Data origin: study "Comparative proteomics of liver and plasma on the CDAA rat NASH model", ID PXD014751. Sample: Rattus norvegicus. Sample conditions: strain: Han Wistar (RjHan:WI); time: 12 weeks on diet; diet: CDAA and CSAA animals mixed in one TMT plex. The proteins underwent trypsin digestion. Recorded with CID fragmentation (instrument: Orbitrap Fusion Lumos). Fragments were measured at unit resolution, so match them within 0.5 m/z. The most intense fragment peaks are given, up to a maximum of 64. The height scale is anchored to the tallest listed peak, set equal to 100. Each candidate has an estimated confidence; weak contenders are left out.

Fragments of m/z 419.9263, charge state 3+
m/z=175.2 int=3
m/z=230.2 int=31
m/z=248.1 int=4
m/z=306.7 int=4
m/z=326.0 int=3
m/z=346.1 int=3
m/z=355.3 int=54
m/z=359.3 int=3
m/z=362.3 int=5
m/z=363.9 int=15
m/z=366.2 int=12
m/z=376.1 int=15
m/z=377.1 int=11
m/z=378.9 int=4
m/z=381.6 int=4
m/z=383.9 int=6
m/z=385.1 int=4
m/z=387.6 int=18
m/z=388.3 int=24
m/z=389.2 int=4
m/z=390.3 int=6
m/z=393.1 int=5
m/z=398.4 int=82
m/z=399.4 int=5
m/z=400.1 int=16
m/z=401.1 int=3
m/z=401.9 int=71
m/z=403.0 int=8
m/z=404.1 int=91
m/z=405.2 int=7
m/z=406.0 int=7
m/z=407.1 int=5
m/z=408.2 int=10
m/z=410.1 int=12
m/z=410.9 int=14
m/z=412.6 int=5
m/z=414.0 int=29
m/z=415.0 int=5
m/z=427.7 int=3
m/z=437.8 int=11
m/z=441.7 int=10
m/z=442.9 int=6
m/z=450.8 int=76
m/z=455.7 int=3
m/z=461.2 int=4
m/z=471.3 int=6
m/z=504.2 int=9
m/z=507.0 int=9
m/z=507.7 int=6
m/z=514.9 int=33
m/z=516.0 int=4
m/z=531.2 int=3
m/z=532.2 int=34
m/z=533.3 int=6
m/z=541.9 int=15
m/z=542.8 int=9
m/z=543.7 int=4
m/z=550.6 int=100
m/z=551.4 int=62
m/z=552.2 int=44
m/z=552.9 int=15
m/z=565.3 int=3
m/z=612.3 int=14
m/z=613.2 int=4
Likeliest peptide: (+229.16)-SGSAPPRK(+229.16)
ID confidence: 0.95
Modified residues: a TMT 6/10/11-plex tag on the N-terminus and a TMT 6/10/11-plex tag on K8; Formula: C49[13C]8H98N14[15N]2O15; Calculated monoisotopic mass: 1256.7607 Da; Mass error: -2.9 ppm; Measured neutral mass: 1256.757 Da; Stretches of unproven order: S1-S3, A4-P6
Fragment annotation:
- 363.9: y4++ or b6++
- 376.1: y1+
- 414.0: precursor-H2O+++
- 441.7: b7++
- 461.2: b3+
- 532.2: y2+
- 533.3: y2+ M+1
- 612.3: y3-NH3+
- 613.2: y3-NH3+ M+1